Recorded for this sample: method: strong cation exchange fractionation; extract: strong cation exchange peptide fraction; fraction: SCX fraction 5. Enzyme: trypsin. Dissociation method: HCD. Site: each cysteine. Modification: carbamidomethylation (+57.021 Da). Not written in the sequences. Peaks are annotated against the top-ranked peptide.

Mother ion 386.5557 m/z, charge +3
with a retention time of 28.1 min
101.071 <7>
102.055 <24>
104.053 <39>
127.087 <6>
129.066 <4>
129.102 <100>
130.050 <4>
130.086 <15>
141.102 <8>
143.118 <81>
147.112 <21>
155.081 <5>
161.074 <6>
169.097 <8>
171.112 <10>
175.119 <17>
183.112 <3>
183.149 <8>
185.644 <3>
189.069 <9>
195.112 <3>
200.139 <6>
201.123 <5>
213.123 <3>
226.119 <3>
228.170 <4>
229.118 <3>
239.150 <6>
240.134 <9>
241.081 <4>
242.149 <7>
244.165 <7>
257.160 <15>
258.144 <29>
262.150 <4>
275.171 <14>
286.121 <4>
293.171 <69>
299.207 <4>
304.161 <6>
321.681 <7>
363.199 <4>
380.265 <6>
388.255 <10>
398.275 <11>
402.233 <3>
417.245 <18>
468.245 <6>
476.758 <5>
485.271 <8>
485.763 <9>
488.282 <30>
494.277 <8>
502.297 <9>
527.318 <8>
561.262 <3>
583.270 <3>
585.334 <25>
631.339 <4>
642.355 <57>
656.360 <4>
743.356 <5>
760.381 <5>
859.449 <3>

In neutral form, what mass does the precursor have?
1156.645 Da [(m/z − 1.00728) × 3].

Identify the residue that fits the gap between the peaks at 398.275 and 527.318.
The residue mass of glutamate (E) is 129.043, which matches the gap of 129.043.

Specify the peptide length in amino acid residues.
10 amino acid residues.

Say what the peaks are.
147.112 -> y1; 275.171 -> y2; 388.255 -> y3; 502.297 -> y4; 631.339 -> y5; 760.381 -> y6; 859.449 -> y7; 494.277 -> y8++; 171.112 -> b2; 299.207 -> b3; 398.275 -> b4; 527.318 -> b5; 656.360 -> b6; 129.102 -> y1-H2O; 130.086 -> y1-NH3; 257.160 -> y2-H2O; 258.144 -> y2-NH3; 485.271 -> y4-NH3; 743.356 -> y6-NH3; 485.763 -> y8-NH3++; 141.102 -> b3-H2O++; 380.265 -> b4-H2O; 143.118 -> a2; 101.071 -> Imm-Q; 102.055 -> Imm-E

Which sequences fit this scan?
GLKVEENIQK (confidence 99%)

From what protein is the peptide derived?
Biorientation of chromosomes in cell division protein 1-like 1 (BOD1L1, Q8NFC6), residues 765 to 774.